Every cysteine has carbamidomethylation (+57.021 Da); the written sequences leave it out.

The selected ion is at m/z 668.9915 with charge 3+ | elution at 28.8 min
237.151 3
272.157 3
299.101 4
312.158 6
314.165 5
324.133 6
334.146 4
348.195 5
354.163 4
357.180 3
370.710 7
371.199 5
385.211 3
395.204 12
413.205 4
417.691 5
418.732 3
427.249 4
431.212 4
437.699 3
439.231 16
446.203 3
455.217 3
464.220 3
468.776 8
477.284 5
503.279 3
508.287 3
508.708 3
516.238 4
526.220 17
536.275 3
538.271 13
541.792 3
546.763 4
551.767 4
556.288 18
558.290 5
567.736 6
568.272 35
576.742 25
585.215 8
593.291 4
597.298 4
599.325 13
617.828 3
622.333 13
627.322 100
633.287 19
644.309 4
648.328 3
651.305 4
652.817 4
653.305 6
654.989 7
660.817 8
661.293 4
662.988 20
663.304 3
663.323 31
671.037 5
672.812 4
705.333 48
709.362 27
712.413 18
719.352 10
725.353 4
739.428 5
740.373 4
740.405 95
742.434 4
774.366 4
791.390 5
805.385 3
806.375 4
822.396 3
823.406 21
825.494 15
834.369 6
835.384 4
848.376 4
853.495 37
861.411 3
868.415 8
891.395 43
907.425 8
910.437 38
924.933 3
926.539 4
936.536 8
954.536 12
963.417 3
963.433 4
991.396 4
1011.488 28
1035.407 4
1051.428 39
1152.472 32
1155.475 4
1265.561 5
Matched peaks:
439.231,y3 +YTR
568.272,y4 +E
705.333,y5 +H
834.369,y6 +E
417.691,y6²⁺
891.395,y7 +G
446.203,y7²⁺
1051.428,y8 +C
526.220,y8²⁺
1152.472,y9 +T
576.742,y9²⁺
1265.561,y10 +L
633.287,y10²⁺
725.353,y12²⁺ +AL
924.933,y16²⁺
556.288,b5
627.322,b6 +A
314.165,b6²⁺
740.405,b7 +L
370.710,b7²⁺
853.495,b8 +L
427.249,b8²⁺
954.536,b9 +T
719.352,b13²⁺
567.736,y9-H2O²⁺
538.271,b5-H2O
418.732,b8-NH3²⁺
936.536,b9-H2O
468.776,b9-H2O²⁺
907.425,b16-NH3²⁺
599.325,a6
712.413,a7
825.494,a8
926.539,a9
662.988,parent-H2O³⁺
663.323,parent-NH3³⁺
324.133,internal GEH
357.180,internal PSTA
Proposed peptide: RNPSTALLTCGEHEYTR - near certain, 99%
Modifications: only the fixed ones; Formula: C83H133N27O29S; Monoisotopic mass: 2003.9483 Da; Precursor error: +2.2 ppm; Explained intensity: 67%; Neutral mass: 2003.953 Da; Order not shown by the fragments: N2-T5, Y15-R17

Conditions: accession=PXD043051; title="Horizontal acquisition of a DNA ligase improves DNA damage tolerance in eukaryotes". Material from Adineta vaga was analysed. Experimental condition: material: whole animal soluble protein extract. Peptides were produced with trypsin as the protease. Acquired on timsTOF Pro.